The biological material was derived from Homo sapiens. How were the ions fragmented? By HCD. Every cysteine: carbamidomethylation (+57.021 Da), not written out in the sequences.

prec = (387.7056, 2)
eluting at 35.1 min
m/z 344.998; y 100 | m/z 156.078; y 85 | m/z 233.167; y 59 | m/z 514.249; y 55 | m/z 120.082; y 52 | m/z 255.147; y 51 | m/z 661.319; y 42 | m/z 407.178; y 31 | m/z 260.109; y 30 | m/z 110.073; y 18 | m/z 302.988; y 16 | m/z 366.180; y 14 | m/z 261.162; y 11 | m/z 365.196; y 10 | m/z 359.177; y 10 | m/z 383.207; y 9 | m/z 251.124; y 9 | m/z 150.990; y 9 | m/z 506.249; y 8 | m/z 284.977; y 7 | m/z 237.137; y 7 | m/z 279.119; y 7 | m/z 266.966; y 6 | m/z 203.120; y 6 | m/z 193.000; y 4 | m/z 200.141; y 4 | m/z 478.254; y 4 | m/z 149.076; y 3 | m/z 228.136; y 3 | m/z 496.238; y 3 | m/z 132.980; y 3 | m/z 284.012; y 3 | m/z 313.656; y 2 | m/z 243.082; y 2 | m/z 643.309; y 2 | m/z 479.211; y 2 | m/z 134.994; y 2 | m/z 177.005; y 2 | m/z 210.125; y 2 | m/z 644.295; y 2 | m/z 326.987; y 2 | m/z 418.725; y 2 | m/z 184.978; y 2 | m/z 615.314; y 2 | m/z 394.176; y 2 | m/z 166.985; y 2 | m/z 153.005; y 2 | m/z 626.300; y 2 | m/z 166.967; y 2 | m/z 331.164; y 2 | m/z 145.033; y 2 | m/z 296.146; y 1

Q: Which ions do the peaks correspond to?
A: y1 +H (156.078), y2 +V (255.147), y3 +Q (383.207), y4 +M (514.249), y5 +F (661.319), y5++ (331.164), b2 +IF (261.162), y2-H2O (237.137), y3-H2O (365.196), y3-NH3 (366.180), y4-H2O (496.238), y5-NH3 (644.295), a2 (233.167), int QV-CO (200.141), int QV (228.136), int FM-CO (251.124), int MQ (260.109), int FM (279.119), int MQV (359.177), int FMQ (407.178), int FMQV (506.249), immonium H (110.073), immonium F (120.082)

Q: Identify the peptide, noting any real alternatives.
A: IFMQVH
How sure: 0.99

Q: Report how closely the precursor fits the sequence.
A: +9.3 ppm, based on a calculated m/z of 387.7020.